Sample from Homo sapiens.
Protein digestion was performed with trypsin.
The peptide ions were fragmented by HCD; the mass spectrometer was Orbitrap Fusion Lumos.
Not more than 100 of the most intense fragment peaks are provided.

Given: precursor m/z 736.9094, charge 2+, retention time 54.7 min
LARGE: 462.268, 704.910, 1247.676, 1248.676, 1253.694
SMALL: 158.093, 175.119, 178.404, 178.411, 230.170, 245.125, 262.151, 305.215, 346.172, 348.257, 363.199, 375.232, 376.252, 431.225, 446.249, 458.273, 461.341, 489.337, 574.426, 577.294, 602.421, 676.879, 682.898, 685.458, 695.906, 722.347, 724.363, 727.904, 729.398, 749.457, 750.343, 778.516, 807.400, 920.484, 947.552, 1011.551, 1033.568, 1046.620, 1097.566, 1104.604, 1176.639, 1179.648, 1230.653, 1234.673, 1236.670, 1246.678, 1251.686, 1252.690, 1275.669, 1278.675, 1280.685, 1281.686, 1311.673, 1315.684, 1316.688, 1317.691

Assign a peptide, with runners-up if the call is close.
(tmtpro)-AIIM(ox)FDVTSR
Confidence in the match: 99%
Alternative assignments: none

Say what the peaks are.
| m/z | ion |
|---|---|
| 704.910 | parent-CH4SO++ |
| 462.268 | y4 |
| 376.252 | b1 |
| 489.337 | b2 |
| 947.552 | b6-CH4SO |
| 602.421 | b3 |
| 574.426 | a3 |
| 1033.568 | y9-CH4SO |
| 175.119 | y1 |
| 920.484 | y8-CH4SO |
| 1011.551 | b6 |
| 461.341 | a2 |
| 807.400 | y7-CH4SO |
| 346.172 | y3-NH3 |
| 245.125 | y2-NH3 |
| 724.363 | y6 |
| 685.458 | b4-CH4SO |
| 727.904 | parent-H2O++ |
| 749.457 | b4 |
| 348.257 | a1 |
| 305.215 | whole tag |
| 262.151 | y2 |
| 1046.620 | b7-CH4SO |
| 363.199 | y3 |
| 1281.686 | b9-H2O isotope |
| 1280.685 | b9-H2O |
| 1097.566 | y9 |
| 158.093 | y1-NH3 |
| 577.294 | y5 |

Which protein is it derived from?
GTP-binding nuclear protein Ran (RAN, P62826), residues 86 to 95.

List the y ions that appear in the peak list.
y1, y2, y3, y4, y5, y6 and y9.